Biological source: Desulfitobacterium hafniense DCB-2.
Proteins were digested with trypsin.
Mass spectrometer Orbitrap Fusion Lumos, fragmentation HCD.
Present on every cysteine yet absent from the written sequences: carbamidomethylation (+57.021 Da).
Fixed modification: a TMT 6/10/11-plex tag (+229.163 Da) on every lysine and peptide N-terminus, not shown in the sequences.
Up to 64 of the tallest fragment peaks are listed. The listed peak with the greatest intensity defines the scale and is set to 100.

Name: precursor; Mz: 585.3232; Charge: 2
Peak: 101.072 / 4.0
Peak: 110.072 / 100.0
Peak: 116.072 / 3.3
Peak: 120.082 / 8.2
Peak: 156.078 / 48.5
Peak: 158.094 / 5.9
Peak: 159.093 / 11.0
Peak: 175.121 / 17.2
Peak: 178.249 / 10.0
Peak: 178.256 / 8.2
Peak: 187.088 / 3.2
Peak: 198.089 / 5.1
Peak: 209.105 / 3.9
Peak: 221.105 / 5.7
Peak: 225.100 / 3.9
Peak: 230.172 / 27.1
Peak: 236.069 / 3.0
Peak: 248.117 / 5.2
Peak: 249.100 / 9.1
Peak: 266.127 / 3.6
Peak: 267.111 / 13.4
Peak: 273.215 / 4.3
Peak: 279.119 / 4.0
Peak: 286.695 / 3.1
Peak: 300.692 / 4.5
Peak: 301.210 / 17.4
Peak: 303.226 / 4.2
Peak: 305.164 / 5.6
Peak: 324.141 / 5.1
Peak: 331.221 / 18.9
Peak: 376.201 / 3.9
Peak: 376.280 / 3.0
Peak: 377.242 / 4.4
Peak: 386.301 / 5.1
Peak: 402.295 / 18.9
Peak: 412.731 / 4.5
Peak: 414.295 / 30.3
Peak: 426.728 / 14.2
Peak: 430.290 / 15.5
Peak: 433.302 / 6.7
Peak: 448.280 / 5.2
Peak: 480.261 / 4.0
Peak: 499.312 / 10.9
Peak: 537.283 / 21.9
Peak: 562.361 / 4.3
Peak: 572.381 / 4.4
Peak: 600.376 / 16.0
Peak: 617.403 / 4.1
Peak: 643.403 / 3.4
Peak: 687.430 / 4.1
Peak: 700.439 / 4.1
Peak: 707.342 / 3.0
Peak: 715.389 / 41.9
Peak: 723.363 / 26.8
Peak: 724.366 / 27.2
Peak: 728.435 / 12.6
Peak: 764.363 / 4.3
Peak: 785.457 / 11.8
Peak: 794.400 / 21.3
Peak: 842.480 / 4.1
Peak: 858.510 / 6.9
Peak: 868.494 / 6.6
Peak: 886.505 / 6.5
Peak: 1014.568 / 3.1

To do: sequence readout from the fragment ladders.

A neutral mass of 1168.632 Da follows from the precursor at m/z 585.3232 with charge 2+.

b ions: N-terminus first, starting mass one proton (1.007):
b1 301.210: +300.203 = A with the terminal +229.16
b2 414.295: +113.085 = L/I
b3 600.376: +186.081 = W
b4 728.435: +128.059 = Q
b5 785.457: +57.022 = G
b6 886.505: +101.048 = T
b7 1014.568: +128.063 = Q
What is left from the last b ion to MH+ less water: 137.06 = H

We match the spectrum to ALWQGTQH, calculated mass 1168.619 Da. These steps cannot tell L from I.

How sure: 99%
Peak labels:
immonium H 110.072
y1 156.078
b2 414.295
cleaved tag 230.172
b1 301.210
b3 600.376
y2-NH3 267.111
b4 728.435
b5 785.457
immonium W 159.093
a6 858.510
b6-H2O 868.494
b6 886.505
a2 386.301
a3 572.381
a1 273.215
a4 700.439
immonium Q 101.072
y2-H2O 266.127
b7 1014.568